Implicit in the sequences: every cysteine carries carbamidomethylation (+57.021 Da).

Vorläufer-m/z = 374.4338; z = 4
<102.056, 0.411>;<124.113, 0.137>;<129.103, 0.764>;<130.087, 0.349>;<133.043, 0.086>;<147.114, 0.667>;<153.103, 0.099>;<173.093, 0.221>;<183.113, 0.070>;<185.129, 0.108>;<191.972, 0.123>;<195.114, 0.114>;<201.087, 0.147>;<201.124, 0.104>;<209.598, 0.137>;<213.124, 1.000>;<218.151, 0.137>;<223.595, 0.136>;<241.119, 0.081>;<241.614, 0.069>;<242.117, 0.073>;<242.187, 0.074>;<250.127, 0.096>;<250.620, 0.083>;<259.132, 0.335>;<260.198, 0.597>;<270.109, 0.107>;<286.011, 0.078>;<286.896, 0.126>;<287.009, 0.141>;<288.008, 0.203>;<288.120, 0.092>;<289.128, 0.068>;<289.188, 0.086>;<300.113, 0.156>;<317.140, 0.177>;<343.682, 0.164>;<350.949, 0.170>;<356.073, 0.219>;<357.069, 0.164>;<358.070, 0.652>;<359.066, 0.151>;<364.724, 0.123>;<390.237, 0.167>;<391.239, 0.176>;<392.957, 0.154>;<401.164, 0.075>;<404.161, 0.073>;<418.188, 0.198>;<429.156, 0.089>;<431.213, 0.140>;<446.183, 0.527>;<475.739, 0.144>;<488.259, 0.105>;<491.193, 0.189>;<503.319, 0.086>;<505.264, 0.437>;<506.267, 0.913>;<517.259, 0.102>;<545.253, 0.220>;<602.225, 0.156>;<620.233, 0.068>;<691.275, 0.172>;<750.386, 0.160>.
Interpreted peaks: y1 +K 147.114; y2 +I 260.198; y4 +KD 503.319; y6 +SC 750.386; y8++ +AE 475.739; b2 +CR 317.140; b3 +E 446.183; b3++ 223.595; b4 +V 545.253; y1-H2O 129.103; y1-NH3 130.087; y2-H2O 242.187; y7-H2O++ 431.213; b2-NH3 300.113; b3-NH3 429.156; a1 133.043; a3 418.188; a4 517.259; internal-AES-H2O 270.109; internal-AES 288.120; internal-CKD 404.161; internal-SCKD 491.193; imm(E) 102.056
Peptide call: CREVAESCKDIK
Estimated probability: 99%
Elemental formula: C59H103N19O22S2; Calculated mass: 1493.6966 Da; Error: +6.3 ppm; Matched intensity: 41%; Cleavages seen: 7 of 11; Protein: Isocitrate dehydrogenase [NAD] subunit alpha, mitochondrial (IDH3A, P50213); Species: Homo sapiens

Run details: Species of origin: Homo sapiens. Sample details: material: colorectal tissue, microdissected cells (FFPE); clinical group: adenoma. The protein sample was treated with trypsin for digestion. The fragments were produced by HCD.